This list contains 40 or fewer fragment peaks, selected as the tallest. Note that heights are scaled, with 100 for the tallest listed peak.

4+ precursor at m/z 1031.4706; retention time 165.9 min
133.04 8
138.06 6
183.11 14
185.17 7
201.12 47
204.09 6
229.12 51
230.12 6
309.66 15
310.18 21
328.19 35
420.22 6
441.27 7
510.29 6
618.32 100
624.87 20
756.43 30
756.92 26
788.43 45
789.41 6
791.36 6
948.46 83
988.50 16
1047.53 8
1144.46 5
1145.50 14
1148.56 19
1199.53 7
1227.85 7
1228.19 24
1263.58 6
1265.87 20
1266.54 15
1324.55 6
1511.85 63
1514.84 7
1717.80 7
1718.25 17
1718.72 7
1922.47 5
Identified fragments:
420.22  y4+
618.32  y6+ +PT
309.66  y6++
788.43  y8+ +GL
948.46  y9+ +C(cam)
1047.53  y10+ +V
1148.56  y11+ +T
1263.58  y12+ +D
1718.25  y31++
1228.19  y33+++ +SC(cam)
1265.87  y34+++ +L
229.12  b2+ +EV
328.19  b3+ +V
441.27  b4+ +L
310.18  b3-H2O+
510.29  b5-H2O+
201.12  a2+
133.04  imm(C(cam))
Possible identities:
* EVVLSC(cam)PN(deam)GGSLTHTYTHIESC(cam)QC(cam)QDTVC(cam)GLPTGTSR: fair, 70%
* EVVLSC(cam)PNGGSLTHTYTHIESC(cam)Q(deam)C(cam)QDTVC(cam)GLPTGTSR: speculative, 5%
* EVVLSC(cam)PNGGSLTHTYTHIESC(cam)QC(cam)Q(deam)DTVC(cam)GLPTGTSR: speculative, 5%
* EVVLSC(cam)PNGGSLTHTYTHIESC(cam)QC(cam)QDTVC(cam)GLPTGTSR with an M+1 precursor: speculative, 5%
Protein match: Mucin-2 (MUC2, Q02817); Taxon: Homo sapiens; Precursor neutral mass: 4121.853 Da

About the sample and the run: The sample was prepared from Homo sapiens. The sample: fraction: 06. Protease for the digest: trypsin. Which fragmentation method? HCD.